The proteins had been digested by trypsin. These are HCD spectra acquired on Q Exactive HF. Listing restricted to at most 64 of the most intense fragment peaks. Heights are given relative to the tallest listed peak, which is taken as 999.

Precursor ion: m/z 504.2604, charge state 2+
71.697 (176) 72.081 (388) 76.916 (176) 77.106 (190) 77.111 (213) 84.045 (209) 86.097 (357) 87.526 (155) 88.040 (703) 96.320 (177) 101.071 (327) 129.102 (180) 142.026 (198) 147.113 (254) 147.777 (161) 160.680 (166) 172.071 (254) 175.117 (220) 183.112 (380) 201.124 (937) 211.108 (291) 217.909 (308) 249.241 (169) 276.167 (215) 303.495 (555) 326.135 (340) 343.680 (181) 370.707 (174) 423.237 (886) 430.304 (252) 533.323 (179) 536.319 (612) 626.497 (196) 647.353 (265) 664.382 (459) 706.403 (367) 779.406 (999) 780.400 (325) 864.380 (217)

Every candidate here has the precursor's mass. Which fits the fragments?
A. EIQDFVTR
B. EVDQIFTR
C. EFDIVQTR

B fits best. Matching the b and y ions to the spectrum gives 2 for A, 6 for B and 2 for C.

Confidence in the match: 99%
Explained peaks: {"72.081": "immonium V", "84.045": "immonium E-H2O", "86.097": "immonium L/I", "88.040": "immonium D", "101.071": "immonium Q", "175.117": "y_1", "201.124": "a_2", "211.108": "b_2-H2O", "276.167": "y_2", "326.135": "b_3-H2O", "423.237": "y_3", "536.319": "y_4", "647.353": "y_5-NH3", "664.382": "y_5", "779.406": "y_6"}